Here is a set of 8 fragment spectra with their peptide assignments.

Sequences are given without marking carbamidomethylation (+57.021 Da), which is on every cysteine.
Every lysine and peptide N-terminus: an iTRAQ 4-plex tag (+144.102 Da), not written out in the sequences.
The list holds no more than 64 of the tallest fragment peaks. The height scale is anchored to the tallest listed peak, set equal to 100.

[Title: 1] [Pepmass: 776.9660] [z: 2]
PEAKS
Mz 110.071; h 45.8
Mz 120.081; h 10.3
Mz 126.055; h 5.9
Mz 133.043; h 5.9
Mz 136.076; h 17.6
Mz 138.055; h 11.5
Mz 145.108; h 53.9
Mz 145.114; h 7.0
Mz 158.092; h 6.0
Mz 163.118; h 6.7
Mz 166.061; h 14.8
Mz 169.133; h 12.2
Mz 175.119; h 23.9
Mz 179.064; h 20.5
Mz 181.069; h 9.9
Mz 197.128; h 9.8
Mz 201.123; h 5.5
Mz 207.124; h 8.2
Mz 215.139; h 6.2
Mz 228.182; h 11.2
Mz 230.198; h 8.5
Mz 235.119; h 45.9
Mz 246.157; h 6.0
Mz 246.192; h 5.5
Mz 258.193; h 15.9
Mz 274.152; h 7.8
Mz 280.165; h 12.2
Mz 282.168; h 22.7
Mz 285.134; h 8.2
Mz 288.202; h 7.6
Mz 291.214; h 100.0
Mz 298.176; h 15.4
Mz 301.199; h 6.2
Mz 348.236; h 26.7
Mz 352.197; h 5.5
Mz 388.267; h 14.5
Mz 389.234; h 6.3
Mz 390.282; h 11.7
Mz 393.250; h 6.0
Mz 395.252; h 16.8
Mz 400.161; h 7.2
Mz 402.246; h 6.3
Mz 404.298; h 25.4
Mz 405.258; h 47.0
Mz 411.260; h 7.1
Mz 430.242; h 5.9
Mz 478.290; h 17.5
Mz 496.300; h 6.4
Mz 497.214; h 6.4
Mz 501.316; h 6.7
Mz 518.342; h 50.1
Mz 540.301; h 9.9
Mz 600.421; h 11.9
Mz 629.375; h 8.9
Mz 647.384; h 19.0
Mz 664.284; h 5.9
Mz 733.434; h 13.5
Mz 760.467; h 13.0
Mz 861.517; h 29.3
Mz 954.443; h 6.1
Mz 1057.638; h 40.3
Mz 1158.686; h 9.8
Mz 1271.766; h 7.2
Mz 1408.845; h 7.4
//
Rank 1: HLTPVTLELGGK - firm
Error: -3.5 ppm
Intensity explained: 59%
Residues whose order the peaks leave open: P4-V5
Peak identities:
immonium H: 110.071
tag ion: 145.108
internal PV-CO: 169.133
internal PV: 197.128
internal VT: 201.123
internal LT: 215.139
internal TPV-H2O: 280.165
b1: 282.168
y1: 291.214
internal TPV: 298.176
y2: 348.236
b2: 395.252
y3: 405.258
internal LTPV: 411.260
b3-H2O: 478.290
b3: 496.300
y4-NH3: 501.316
y4: 518.342
internal PVTLE: 540.301
y5-H2O: 629.375
y5: 647.384
y6: 760.467
y7: 861.517
y9: 1057.638
y10: 1158.686
y11: 1271.766

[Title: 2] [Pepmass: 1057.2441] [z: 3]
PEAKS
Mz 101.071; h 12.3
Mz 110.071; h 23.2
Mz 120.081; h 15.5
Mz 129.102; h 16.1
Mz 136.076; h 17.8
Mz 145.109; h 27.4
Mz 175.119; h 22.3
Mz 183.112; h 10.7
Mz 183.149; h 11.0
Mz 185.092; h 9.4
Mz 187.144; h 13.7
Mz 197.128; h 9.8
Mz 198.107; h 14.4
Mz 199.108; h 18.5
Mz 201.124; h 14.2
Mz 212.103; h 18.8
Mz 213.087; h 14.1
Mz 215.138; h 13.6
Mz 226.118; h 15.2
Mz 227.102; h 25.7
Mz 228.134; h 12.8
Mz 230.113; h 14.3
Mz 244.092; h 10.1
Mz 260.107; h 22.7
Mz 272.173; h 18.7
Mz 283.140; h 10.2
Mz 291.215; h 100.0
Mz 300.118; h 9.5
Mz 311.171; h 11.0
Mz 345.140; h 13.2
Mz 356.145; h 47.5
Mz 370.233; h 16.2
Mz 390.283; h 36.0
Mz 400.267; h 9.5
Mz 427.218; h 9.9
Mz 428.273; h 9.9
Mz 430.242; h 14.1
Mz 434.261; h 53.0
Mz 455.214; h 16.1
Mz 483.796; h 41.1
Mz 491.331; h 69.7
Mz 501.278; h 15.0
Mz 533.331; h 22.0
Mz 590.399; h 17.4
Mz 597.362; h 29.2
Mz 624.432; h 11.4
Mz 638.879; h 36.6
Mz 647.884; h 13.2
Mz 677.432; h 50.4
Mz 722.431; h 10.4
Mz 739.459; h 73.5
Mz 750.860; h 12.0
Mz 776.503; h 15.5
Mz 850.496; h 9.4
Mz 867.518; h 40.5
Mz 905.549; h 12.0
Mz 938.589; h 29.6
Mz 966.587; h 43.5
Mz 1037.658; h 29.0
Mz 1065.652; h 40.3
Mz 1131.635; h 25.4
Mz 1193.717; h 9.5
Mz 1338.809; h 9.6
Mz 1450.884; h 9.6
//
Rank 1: RPLIDQVVQTALSETQDPEEVSVTVK - firm
Error: -0.5 ppm
Intensity explained: 77%
Residues whose order the peaks leave open: R1-I4, A11-D17, P18-E19
Peak identities:
immonium Q: 101.071
tag ion: 145.109
internal LS-H2O: 183.112
internal DP-CO: 185.092
internal PE-CO: 199.108
internal LS: 201.124
internal QT-H2O: 212.103
internal DP: 213.087
internal PE: 227.102
internal QV: 228.134
internal QT: 230.113
internal DQ: 244.092
y1: 291.215
internal TQD: 345.140
internal PEE: 356.145
b5^2: 370.233
y2: 390.283
b6^2: 434.261
internal PEEV: 455.214
b7^2: 483.796
y3: 491.331
b8^2: 533.331
y4: 590.399
b9^2: 597.362
b4: 624.432
b10-H2O^2: 638.879
b10^2: 647.884
y5: 677.432
b5-NH3: 722.431
b5: 739.459
y6: 776.503
b6-NH3: 850.496
b6: 867.518
y7: 905.549
a7: 938.589
b7: 966.587
a8: 1037.658
b8: 1065.652
y9: 1131.635
b9: 1193.717

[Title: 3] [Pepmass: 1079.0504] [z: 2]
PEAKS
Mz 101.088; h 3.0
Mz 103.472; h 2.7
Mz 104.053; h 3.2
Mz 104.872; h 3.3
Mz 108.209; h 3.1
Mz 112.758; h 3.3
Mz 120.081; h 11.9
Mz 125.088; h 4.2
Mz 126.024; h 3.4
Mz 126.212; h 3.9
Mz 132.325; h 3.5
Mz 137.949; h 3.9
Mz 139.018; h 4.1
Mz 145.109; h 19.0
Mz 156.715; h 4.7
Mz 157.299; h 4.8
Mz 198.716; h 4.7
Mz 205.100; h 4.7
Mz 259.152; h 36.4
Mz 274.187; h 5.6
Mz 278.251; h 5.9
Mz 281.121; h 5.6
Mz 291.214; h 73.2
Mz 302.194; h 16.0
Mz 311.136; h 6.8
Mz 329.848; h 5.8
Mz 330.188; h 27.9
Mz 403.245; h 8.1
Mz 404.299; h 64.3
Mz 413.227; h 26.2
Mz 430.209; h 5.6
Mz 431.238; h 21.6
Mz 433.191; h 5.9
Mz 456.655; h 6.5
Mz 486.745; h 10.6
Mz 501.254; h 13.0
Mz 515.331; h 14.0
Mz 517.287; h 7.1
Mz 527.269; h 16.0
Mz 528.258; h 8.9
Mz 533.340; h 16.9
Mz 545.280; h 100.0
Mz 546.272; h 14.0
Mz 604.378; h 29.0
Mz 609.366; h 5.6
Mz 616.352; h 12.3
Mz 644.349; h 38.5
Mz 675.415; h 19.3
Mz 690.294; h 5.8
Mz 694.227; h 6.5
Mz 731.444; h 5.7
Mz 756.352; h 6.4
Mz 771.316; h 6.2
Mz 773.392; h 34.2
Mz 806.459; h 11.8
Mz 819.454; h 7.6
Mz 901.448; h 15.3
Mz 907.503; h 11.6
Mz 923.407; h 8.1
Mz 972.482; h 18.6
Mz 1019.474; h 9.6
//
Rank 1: NATNVEQAFMTMAAEIK - firm
Error: +0.6 ppm
Intensity explained: 77%
From protein: Ras-related protein Rab-1B (Rab1b, Q9D1G1)
Protein positions: 154-170
Residues whose order the peaks leave open: F9-M10
Peak identities:
immonium M: 104.053
immonium F: 120.081
tag ion: 145.109
b1: 259.152
y1-NH3: 274.187
y1: 291.214
a2: 302.194
b2: 330.188
a3: 403.245
y2: 404.299
b3-H2O: 413.227
b3: 431.238
y3-H2O: 515.331
a4: 517.287
b4-H2O: 527.269
b4-NH3: 528.258
y3: 533.340
b4: 545.280
y4: 604.378
a5: 616.352
b5: 644.349
y5: 675.415
b6: 773.392
y6: 806.459
b7: 901.448
y7: 907.503
b8: 972.482

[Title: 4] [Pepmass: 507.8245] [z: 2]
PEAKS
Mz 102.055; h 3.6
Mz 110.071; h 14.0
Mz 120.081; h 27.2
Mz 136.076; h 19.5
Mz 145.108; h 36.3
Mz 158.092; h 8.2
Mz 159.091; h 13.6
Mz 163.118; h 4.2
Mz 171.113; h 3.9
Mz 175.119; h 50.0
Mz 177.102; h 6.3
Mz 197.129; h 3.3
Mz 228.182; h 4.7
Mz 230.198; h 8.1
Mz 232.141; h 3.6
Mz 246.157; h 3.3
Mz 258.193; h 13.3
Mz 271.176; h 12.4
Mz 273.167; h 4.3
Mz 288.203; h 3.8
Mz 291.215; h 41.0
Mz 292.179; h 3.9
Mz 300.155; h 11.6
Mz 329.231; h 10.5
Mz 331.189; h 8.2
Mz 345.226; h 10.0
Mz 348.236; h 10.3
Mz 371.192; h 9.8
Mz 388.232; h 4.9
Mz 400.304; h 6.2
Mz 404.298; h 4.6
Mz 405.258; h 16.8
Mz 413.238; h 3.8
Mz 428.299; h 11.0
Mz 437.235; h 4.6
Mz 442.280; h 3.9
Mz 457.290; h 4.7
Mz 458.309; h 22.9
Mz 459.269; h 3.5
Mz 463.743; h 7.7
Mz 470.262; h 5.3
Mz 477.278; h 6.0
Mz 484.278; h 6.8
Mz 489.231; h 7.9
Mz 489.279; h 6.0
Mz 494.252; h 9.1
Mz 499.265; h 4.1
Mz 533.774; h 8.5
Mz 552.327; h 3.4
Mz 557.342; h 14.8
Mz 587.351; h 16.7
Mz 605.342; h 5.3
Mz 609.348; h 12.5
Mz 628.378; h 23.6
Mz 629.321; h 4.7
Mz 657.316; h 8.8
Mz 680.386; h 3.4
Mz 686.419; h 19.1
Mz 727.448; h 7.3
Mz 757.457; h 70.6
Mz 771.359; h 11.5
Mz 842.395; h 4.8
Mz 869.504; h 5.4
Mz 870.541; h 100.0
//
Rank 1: LAVEAVLR - firm
Error: -1.1 ppm
Intensity explained: 45%
From protein: T-complex protein 1 subunit beta (Cct2, P80314)
Protein positions: 182-189
Residues whose order the peaks leave open: none
Peak identities:
immonium E: 102.055
tag ion: 145.108
y1-NH3: 158.092
y1: 175.119
a1: 230.198
b1: 258.193
y2-NH3: 271.176
y2: 288.203
internal AVE: 300.155
b2: 329.231
internal AVEA: 371.192
a3: 400.304
internal EAVL: 413.238
b3: 428.299
y4: 458.309
b4: 557.342
y5: 587.351
b5: 628.378
y6: 686.419
b6: 727.448
y7: 757.457

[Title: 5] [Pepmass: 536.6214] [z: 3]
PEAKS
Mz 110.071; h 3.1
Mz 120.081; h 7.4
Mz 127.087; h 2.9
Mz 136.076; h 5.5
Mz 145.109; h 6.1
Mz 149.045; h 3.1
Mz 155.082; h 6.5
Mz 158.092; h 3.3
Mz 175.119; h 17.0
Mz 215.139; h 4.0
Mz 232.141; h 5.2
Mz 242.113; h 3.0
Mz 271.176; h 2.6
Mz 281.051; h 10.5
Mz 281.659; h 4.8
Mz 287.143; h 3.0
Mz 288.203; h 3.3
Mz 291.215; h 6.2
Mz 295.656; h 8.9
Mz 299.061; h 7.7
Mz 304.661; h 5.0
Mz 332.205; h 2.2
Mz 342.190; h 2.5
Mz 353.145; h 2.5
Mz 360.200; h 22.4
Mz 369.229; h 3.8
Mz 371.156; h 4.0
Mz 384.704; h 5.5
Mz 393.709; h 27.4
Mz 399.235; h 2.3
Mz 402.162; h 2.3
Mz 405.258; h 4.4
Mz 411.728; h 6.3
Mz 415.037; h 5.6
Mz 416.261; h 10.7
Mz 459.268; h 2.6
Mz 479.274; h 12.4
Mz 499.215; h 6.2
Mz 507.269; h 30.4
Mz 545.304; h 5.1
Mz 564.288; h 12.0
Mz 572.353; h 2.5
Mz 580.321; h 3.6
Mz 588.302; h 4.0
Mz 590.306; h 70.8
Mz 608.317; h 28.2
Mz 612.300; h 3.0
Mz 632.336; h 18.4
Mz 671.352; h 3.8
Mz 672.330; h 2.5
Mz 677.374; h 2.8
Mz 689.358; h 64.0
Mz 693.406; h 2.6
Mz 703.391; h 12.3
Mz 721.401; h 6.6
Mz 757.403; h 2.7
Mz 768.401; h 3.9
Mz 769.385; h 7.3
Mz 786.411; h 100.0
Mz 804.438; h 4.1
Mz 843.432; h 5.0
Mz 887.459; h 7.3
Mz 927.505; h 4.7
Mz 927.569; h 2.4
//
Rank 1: SQFTITPGSEQIR - firm
Error: -0.8 ppm
Intensity explained: 82%
From protein: Aconitate hydratase, mitochondrial (Aco2, Q99KI0)
Protein positions: 412-424
Residues whose order the peaks leave open: none
Peak identities:
immonium F: 120.081
internal PG-CO: 127.087
tag ion: 145.109
internal PG: 155.082
y1-NH3: 158.092
y1: 175.119
internal TI: 215.139
b1: 232.141
internal PGS: 242.113
y2-NH3: 271.176
y2: 288.203
a2: 332.205
b2-H2O: 342.190
b2: 360.200
internal PGSE: 371.156
y7-H2O^2: 384.704
y7^2: 393.709
y3-NH3: 399.235
internal GSEQ: 402.162
y3: 416.261
a3: 479.274
internal PGSEQ: 499.215
b3: 507.269
y4: 545.304
a4: 580.321
b4-H2O: 590.306
b4: 608.317
internal PGSEQI: 612.300
y5: 632.336
y6-H2O: 671.352
y6-NH3: 672.330
y6: 689.358
a5: 693.406
b5-H2O: 703.391
b5: 721.401
y7-H2O: 768.401
y7-NH3: 769.385
y7: 786.411
b6-H2O: 804.438
y8: 887.459

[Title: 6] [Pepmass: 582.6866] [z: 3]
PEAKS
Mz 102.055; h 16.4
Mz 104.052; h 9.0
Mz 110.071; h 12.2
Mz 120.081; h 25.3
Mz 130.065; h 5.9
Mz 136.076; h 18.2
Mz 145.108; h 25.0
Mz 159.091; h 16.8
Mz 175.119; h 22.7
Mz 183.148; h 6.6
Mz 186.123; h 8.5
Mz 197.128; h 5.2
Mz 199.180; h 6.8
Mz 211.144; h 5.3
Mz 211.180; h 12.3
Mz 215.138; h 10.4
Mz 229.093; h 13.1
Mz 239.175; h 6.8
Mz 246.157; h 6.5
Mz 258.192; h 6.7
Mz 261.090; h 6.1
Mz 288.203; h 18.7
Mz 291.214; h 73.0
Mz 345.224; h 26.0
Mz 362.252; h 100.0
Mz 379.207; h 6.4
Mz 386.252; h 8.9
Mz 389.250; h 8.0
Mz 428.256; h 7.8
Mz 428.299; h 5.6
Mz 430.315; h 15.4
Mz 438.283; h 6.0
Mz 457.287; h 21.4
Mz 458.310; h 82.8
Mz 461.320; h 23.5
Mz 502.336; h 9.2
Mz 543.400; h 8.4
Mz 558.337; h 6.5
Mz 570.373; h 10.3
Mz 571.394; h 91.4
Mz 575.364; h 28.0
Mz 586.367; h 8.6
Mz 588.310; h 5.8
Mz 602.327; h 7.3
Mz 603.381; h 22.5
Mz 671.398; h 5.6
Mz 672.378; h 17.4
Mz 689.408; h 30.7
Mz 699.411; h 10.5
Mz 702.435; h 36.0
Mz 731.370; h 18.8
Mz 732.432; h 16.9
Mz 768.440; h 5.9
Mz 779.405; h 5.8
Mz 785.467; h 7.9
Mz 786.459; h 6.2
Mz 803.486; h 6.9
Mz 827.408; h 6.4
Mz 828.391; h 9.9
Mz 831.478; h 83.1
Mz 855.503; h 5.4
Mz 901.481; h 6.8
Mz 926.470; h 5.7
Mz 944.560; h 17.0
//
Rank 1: TVLIMELINNVAK - firm
Error: +0.9 ppm
Intensity explained: 65%
From protein: ATP synthase F(1) complex catalytic subunit beta, mitochondrial (Atp5f1b, P56480)
Protein positions: 213-225
Residues whose order the peaks leave open: none
Peak identities:
immonium E: 102.055
immonium M: 104.052
tag ion: 145.108
internal NN: 229.093
b1: 246.157
internal ME: 261.090
y1: 291.214
b2: 345.224
y2: 362.252
a3: 430.315
internal VLIM: 457.287
b3: 458.310
y3: 461.320
a4: 543.400
y4-NH3: 558.337
b4: 571.394
y4: 575.364
y5-NH3: 672.378
y5: 689.408
b5: 702.435
y6-NH3: 785.467
a6: 803.486
b6: 831.478
b7: 944.560

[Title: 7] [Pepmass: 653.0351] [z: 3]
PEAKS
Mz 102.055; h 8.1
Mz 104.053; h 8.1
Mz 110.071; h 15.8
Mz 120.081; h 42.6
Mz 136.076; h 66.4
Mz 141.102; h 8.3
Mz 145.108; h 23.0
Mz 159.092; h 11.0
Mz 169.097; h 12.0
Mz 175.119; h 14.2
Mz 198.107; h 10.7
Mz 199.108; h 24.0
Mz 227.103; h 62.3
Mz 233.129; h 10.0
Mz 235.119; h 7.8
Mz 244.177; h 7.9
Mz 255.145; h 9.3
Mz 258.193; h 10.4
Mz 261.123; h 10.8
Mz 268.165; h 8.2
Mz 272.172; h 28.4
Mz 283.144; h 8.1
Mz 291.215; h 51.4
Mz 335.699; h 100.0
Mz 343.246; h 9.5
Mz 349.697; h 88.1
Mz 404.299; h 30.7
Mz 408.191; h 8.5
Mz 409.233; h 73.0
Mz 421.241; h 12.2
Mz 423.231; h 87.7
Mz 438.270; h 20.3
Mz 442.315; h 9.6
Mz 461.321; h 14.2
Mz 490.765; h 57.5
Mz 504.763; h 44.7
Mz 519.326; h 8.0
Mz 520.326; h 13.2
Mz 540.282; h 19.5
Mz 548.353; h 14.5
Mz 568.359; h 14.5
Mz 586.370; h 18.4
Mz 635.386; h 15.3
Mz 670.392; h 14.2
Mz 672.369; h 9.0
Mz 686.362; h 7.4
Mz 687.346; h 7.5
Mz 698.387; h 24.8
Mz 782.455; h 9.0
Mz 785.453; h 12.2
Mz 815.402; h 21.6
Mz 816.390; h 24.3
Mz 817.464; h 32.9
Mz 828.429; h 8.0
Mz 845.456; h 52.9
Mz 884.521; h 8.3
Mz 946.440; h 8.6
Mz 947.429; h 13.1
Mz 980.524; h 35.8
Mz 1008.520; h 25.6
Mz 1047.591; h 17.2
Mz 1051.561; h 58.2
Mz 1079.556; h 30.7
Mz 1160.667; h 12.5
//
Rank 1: VVVSGLPPSGSWQDLK - good
Error: -4.6 ppm
Intensity explained: 12%
From protein: Serine/arginine-rich splicing factor 1 (Srsf1, Q6PDM2)
Protein positions: 123-138
Residues whose order the peaks leave open: S4-G5, L6-Q13
Peak identities:
tag ion: 145.108
immonium W: 159.092
b1: 244.177
y1: 291.215
b2: 343.246
y2: 404.299
b3: 442.315
y3: 519.326
b5-H2O: 568.359
b5: 586.370

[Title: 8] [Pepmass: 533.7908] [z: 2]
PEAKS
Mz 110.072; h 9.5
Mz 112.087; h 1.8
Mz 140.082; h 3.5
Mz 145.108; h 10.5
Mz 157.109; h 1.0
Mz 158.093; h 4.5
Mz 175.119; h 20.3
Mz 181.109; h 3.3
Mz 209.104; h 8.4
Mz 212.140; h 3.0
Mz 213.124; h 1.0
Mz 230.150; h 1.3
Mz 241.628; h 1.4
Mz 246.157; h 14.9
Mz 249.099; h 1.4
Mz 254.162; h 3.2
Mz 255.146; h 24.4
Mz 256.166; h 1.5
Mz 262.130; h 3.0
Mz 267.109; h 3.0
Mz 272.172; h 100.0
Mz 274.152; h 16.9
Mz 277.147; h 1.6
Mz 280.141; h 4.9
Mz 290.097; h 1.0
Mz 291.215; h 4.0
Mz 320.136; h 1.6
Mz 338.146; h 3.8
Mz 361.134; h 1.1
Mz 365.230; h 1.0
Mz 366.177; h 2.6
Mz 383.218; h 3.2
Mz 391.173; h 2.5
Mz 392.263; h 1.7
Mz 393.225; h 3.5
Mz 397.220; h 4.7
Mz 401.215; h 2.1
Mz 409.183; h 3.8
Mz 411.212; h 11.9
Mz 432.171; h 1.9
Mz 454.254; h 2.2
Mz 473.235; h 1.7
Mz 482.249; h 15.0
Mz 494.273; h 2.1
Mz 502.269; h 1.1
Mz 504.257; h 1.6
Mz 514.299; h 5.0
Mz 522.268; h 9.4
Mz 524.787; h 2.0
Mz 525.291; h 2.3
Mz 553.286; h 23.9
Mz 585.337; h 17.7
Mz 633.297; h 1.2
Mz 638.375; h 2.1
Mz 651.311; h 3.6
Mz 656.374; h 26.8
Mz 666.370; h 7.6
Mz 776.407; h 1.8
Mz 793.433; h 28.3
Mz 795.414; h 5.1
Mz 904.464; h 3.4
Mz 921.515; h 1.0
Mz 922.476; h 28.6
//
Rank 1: EHAALEPR - firm
Error: -1.7 ppm
Intensity explained: 80%
From protein: Aconitate hydratase, mitochondrial (Aco2, Q99KI0)
Protein positions: 672-679
Residues whose order the peaks leave open: none
Peak identities:
immonium H: 110.072
immonium R-NH3: 112.087
tag ion: 145.108
y1-H2O: 157.109
y1-NH3: 158.093
y1: 175.119
internal HA-CO: 181.109
internal HA: 209.104
a1: 246.157
y2-H2O: 254.162
y2-NH3: 255.146
internal AAL: 256.166
y2: 272.172
b1: 274.152
b4^2: 277.147
internal HAA: 280.141
a2: 383.218
internal HAAL: 393.225
y7^2: 397.220
y3: 401.215
b2: 411.212
a3: 454.254
b3: 482.249
y4: 514.299
precursor-H2O^2: 524.787
a4: 525.291
b4: 553.286
y5: 585.337
a5: 638.375
y6: 656.374
b5: 666.370
y7-NH3: 776.407
y7: 793.433
b6: 795.414

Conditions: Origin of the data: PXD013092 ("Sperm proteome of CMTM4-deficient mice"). The sample was taken from Mus musculus. The sample: material: sperm; itraq mix: Cmtm4 knockout and wild type. Peptides were produced with trypsin as the protease. For these measurements the instrument was Q Exactive.